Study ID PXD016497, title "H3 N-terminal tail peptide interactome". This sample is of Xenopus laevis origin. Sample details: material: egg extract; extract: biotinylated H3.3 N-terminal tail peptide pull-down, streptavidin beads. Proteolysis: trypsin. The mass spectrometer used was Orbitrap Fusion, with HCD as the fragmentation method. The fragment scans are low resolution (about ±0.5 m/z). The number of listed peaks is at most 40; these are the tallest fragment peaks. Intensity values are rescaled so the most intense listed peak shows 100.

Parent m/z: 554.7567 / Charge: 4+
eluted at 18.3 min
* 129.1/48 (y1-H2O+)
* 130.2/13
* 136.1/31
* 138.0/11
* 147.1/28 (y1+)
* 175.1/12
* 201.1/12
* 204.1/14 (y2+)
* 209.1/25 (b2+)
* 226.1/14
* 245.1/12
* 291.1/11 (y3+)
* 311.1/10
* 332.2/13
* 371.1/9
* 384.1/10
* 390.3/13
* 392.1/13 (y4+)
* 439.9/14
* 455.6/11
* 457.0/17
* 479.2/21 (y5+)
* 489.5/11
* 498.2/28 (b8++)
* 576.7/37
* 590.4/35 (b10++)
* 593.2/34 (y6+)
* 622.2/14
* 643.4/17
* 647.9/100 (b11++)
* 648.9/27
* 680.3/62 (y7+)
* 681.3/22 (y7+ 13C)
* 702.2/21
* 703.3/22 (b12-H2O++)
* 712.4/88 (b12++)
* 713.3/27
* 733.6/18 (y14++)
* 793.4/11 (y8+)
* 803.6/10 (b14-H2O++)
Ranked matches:
1. HAEQERDELADEISNSTSGK, 99%
Mods: none
Chemical formula: C88H142N28O39
Matched intensity: 62%
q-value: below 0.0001